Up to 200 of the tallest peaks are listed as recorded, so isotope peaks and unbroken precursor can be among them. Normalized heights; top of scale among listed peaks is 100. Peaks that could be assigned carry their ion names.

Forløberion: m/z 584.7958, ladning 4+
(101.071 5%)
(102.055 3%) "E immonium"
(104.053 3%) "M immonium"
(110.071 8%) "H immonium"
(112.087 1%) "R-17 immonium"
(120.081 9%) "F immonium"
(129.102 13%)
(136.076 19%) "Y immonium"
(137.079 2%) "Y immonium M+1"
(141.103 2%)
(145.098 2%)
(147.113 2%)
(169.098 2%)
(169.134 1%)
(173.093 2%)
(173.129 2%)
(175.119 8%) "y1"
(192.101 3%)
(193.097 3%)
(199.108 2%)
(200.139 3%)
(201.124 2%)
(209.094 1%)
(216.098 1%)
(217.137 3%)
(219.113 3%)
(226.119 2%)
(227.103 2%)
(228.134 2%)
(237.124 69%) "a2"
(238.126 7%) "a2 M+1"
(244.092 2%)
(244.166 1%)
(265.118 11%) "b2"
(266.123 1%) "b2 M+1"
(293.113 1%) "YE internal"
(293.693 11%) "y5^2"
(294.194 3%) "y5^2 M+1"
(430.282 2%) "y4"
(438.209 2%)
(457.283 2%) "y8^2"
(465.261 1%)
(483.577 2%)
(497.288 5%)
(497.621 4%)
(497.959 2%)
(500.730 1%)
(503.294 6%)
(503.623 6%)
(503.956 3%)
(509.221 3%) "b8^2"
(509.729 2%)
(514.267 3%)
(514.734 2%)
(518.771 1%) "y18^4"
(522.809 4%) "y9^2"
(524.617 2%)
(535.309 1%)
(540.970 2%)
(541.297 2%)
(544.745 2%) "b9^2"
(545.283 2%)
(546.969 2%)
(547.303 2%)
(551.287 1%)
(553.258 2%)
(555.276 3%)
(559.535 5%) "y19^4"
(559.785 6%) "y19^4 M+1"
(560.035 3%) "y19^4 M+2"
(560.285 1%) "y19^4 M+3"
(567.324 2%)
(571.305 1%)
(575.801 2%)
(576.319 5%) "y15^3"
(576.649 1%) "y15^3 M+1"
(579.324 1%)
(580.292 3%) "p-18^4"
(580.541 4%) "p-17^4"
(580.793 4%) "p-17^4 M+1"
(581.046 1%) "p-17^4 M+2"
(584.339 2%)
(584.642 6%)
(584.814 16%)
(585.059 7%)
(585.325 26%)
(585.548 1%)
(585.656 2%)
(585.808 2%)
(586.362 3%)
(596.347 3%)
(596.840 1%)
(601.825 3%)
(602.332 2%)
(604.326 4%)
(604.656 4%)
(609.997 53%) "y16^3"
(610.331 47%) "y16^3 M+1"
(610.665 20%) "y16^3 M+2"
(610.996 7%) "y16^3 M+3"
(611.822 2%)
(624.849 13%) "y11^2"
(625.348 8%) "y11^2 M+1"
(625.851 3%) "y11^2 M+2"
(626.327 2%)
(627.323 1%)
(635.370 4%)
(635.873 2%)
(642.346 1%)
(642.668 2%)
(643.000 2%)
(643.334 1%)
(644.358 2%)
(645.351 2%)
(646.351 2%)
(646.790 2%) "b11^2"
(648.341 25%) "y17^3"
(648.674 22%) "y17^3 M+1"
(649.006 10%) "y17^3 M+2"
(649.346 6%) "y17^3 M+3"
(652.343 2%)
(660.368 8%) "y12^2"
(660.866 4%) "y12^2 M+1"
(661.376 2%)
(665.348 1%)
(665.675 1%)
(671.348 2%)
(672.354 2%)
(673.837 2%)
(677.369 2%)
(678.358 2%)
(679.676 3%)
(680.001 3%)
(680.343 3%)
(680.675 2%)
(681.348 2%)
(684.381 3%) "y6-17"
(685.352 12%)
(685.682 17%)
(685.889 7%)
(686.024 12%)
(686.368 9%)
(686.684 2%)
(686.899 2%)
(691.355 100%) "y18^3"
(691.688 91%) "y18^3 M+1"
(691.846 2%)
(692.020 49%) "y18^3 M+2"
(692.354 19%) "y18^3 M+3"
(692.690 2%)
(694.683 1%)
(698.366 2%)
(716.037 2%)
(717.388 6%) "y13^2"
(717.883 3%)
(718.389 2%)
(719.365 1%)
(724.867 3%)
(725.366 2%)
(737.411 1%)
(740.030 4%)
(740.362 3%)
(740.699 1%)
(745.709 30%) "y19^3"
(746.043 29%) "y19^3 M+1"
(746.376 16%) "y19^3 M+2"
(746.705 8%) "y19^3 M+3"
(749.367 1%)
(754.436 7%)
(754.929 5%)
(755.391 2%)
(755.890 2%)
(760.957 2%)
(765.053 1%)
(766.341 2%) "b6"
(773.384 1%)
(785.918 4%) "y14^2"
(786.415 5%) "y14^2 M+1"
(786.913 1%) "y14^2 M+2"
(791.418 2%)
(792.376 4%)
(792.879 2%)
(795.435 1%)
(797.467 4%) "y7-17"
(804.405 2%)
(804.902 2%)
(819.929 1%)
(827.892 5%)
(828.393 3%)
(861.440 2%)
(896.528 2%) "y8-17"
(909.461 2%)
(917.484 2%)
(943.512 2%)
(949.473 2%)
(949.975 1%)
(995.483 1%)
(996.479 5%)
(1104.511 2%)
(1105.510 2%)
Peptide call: TYEDTRHNAGFMVLDRLAAR (prob. 0.99)
Precursor mass error: +2.1 ppm; Share of listed intensity explained: 66%; Cleavages seen: 14 of 19; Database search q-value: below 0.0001; Measured neutral mass: 2335.154 Da; Residues the ladder does not order: G10-F11, V13-D15, L17-A19

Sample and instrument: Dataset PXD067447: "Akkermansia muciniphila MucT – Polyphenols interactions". The sample was prepared from Akkermansia muciniphila ATCC BAA-835. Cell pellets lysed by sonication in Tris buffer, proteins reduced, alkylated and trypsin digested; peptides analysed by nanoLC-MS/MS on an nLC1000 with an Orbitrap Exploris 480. The protease here was trypsin. Mass spectrometer Orbitrap Exploris 480, fragmentation HCD.